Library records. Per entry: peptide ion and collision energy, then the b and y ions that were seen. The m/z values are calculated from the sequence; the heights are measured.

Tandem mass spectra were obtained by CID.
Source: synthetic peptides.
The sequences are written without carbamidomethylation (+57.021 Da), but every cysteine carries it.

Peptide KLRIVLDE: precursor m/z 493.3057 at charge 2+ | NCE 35
1) 148.060 ... 3 "y1"
2) 256.189 ... 1 "b4^2"
3) 263.087 ... 15 "y2"
4) 305.724 ... 3 "b5^2"
5) 362.266 ... 15 "b6^2"
6) 376.171 ... 6 "y3"
7) 398.287 ... 22 "b3"
8) 419.779 ... 100 "b7^2"
9) 429.258 ... 12 "y7^2"
10) 475.240 ... 29 "y4"
11) 511.371 ... 5 "b4"
12) 588.324 ... 4 "y5"
13) 610.440 ... 20 "b5"
14) 723.524 ... 29 "b6"
15) 744.425 ... 7 "y6"
16) 838.551 ... 14 "b7"
17) 857.509 ... 14 "y7"

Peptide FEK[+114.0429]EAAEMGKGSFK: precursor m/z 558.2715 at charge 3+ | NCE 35
1) 277.118 ... 21 "b2"
2) 294.181 ... 2 "y2"
3) 312.179 ... 5 "y6^2"
4) 324.653 ... 2 "b4^2"
5) 360.172 ... 1 "b5^2"
6) 377.699 ... 32 "y7^2"
7) 381.213 ... 6 "y3"
8) 395.690 ... 1 "b6^2"
9) 438.235 ... 16 "y4"
10) 442.221 ... 5 "y8^2"
11) 460.211 ... 6 "b7^2"
12) 477.739 ... 17 "y9^2"
13) 513.258 ... 33 "y10^2"
14) 519.256 ... 27 "b3"
15) 525.732 ... 10 "b8^2"
16) 566.330 ... 3 "y5"
17) 577.779 ... 37 "y11^2"
18) 618.290 ... 4 "b10^2"
19) 623.351 ... 29 "y6"
20) 646.801 ... 5 "b11^2"
21) 648.299 ... 8 "b4"
22) 690.317 ... 16 "b12^2"
23) 698.848 ... 100 "y12^2"
24) 719.336 ... 9 "b5"
25) 754.392 ... 39 "y7"
26) 763.851 ... 25 "b13^2"
27) 790.373 ... 7 "b6"
28) 883.434 ... 8 "y8"
29) 919.416 ... 11 "b7"
30) 954.471 ... 2 "y9"
31) 1025.508 ... 3 "y10"
32) 1050.456 ... 1 "b8"
33) 1107.478 ... 2 "b9"

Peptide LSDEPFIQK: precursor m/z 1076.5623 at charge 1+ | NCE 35
1) 388.255 ... 8 "y3"
2) 445.193 ... 4 "b4"
3) 535.324 ... 4 "y4"
4) 542.246 ... 3 "b5"
5) 632.377 ... 100 "y5"
6) 689.314 ... 13 "b6"
7) 761.419 ... 39 "y6"
8) 802.398 ... 26 "b7"
9) 876.446 ... 14 "y7"
10) 930.457 ... 18 "b8"
11) 963.478 ... 4 "y8"

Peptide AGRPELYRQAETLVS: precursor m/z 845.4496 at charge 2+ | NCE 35
1) 285.167 ... 17 "b3"
2) 382.220 ... 2 "b4"
3) 452.248 ... 4 "y8^2"
4) 472.259 ... 13 "b8^2"
5) 511.262 ... 19 "b5"
6) 536.288 ... 12 "b9^2"
7) 571.807 ... 10 "b10^2"
8) 619.330 ... 2 "y6"
9) 624.346 ... 8 "b6"
10) 636.328 ... 77 "b11^2"
11) 654.843 ... 6 "y11^2"
12) 686.852 ... 31 "b12^2"
13) 703.370 ... 2 "y12^2"
14) 743.394 ... 81 "b13^2"
15) 781.420 ... 12 "y13^2"
16) 787.410 ... 12 "b7"
17) 792.928 ... 100 "b14^2"
18) 809.931 ... 6 "y14^2"
19) 903.489 ... 4 "y8"
20) 943.511 ... 8 "b8"
21) 1066.553 ... 4 "y9"
22) 1071.569 ... 2 "b9"
23) 1179.637 ... 27 "y10"
24) 1405.732 ... 52 "y12"

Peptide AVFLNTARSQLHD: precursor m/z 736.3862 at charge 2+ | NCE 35
1) 271.104 ... 22 "y2"
2) 318.181 ... 9 "b3"
3) 384.188 ... 10 "y3"
4) 413.712 ... 1 "y7^2"
5) 431.265 ... 3 "b4"
6) 437.251 ... 2 "b8^2"
7) 464.236 ... 1 "y8^2"
8) 480.767 ... 2 "b9^2"
9) 512.246 ... 7 "y4"
10) 521.257 ... 6 "y9^2"
11) 544.796 ... 7 "b10^2"
12) 545.308 ... 6 "b5"
13) 577.799 ... 19 "y10^2"
14) 599.278 ... 10 "y5"
15) 601.338 ... 29 "b11^2"
16) 646.356 ... 12 "b6"
17) 651.333 ... 91 "y11^2"
18) 669.867 ... 61 "b12^2"
19) 700.868 ... 18 "y12^2"
20) 717.393 ... 4 "b7"
21) 755.379 ... 10 "y6"
22) 826.417 ... 12 "y7"
23) 873.494 ... 13 "b8"
24) 927.464 ... 16 "y8"
25) 960.526 ... 9 "b9"
26) 1041.507 ... 31 "y9"
27) 1088.585 ... 30 "b10"
28) 1154.591 ... 6 "y10"
29) 1201.669 ... 100 "b11"
30) 1301.660 ... 4 "y11"

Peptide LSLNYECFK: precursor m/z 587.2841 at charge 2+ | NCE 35
1) 201.123 ... 16 "b2"
2) 294.181 ... 11 "y2"
3) 314.207 ... 1 "b3"
4) 373.663 ... 1 "y5^2"
5) 428.250 ... 17 "b4"
6) 430.684 ... 1 "y6^2"
7) 454.212 ... 29 "y3"
8) 487.226 ... 74 "y7^2"
9) 530.742 ... 10 "y8^2"
10) 720.356 ... 6 "b6"
11) 746.318 ... 73 "y5"
12) 860.361 ... 100 "y6"
13) 880.387 ... 3 "b7"
14) 973.445 ... 72 "y7"
15) 1027.455 ... 5 "b8"
16) 1060.477 ... 27 "y8"

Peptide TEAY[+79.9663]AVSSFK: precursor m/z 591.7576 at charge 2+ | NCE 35
1) 231.098 ... 23 "b2"
2) 284.160 ... 2 "y5^2"
3) 294.181 ... 3 "y2"
4) 302.135 ... 6 "b3"
5) 381.213 ... 9 "y3"
6) 468.245 ... 22 "y4"
7) 476.712 ... 23 "y8^2"
8) 541.234 ... 3 "y9^2"
9) 545.164 ... 7 "b4"
10) 567.314 ... 7 "y5"
11) 616.201 ... 3 "b5"
12) 638.351 ... 10 "y6"
13) 715.270 ... 7 "b6"
14) 802.302 ... 2 "b7"
15) 881.380 ... 24 "y7"
16) 952.418 ... 100 "y8"
17) 1036.402 ... 2 "b9"

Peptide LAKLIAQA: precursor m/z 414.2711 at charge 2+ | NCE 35
1) 185.128 ... 13 "b2"
2) 218.114 ... 7 "y2"
3) 289.151 ... 33 "y3"
4) 313.223 ... 7 "b3"
5) 369.747 ... 100 "b7^2"
6) 402.235 ... 4 "y4"
7) 426.307 ... 7 "b4"
8) 515.319 ... 6 "y5"
9) 539.392 ... 44 "b5"
10) 610.429 ... 22 "b6"
11) 643.414 ... 31 "y6"
12) 714.451 ... 5 "y7"
13) 738.487 ... 6 "b7"

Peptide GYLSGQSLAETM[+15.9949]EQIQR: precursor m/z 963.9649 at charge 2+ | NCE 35
1) 303.178 ... 8 "y2"
2) 334.176 ... 2 "b3"
3) 416.262 ... 13 "y3"
4) 421.208 ... 3 "b4"
5) 478.230 ... 6 "b5"
6) 544.320 ... 14 "y4"
7) 561.266 ... 2 "y9^2"
8) 606.288 ... 8 "b6"
9) 661.324 ... 2 "y11^2"
10) 673.363 ... 19 "y5"
11) 693.320 ... 6 "b7"
12) 725.354 ... 2 "y12^2"
13) 753.865 ... 25 "y13^2"
14) 797.380 ... 46 "y14^2"
15) 806.404 ... 18 "b8"
16) 820.398 ... 24 "y6"
17) 853.923 ... 27 "y15^2"
18) 877.441 ... 18 "b9"
19) 921.446 ... 75 "y7"
20) 935.454 ... 8 "y16^2"
21) 1006.484 ... 24 "b10"
22) 1050.488 ... 73 "y8"
23) 1107.532 ... 6 "b11"
24) 1121.526 ... 100 "y9"
25) 1234.610 ... 32 "y10"
26) 1254.567 ... 7 "b12"
27) 1321.642 ... 48 "y11"
28) 1383.610 ... 8 "b13"
29) 1449.700 ... 5 "y12"
30) 1506.722 ... 12 "y13"
31) 1511.668 ... 12 "b14"
32) 1593.754 ... 10 "y14"
33) 1624.752 ... 15 "b15"
34) 1752.811 ... 10 "b16"

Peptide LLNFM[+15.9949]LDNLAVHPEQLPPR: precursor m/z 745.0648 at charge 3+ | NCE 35
1) 227.175 ... 3 "b2"
2) 341.218 ... 8 "b3"
3) 369.224 ... 8 "y3"
4) 370.208 ... 1 "y6^2"
5) 418.735 ... 5 "y7^2"
6) 482.309 ... 2 "y4"
7) 487.264 ... 22 "y8^2"
8) 488.287 ... 8 "b4"
9) 536.799 ... 7 "y9^2"
10) 572.317 ... 27 "y10^2"
11) 610.367 ... 3 "y5"
12) 628.859 ... 9 "y11^2"
13) 635.322 ... 16 "b5"
14) 685.881 ... 21 "y12^2"
15) 699.366 ... 8 "b12^2"
16) 799.936 ... 63 "y14^2"
17) 836.462 ... 22 "y7"
18) 863.433 ... 3 "b7"
19) 873.454 ... 77 "y15^2"
20) 876.443 ... 3 "b15^2"
21) 932.985 ... 2 "b16^2"
22) 946.988 ... 68 "y16^2"
23) 973.521 ... 12 "y8"
24) 977.476 ... 2 "b8"
25) 1004.009 ... 100 "y17^2"
26) 1060.552 ... 2 "y18^2"
27) 1072.590 ... 3 "y9"
28) 1090.560 ... 4 "b9"
29) 1143.627 ... 2 "y10"
30) 1161.597 ... 1 "b10"
31) 1260.666 ... 2 "b11"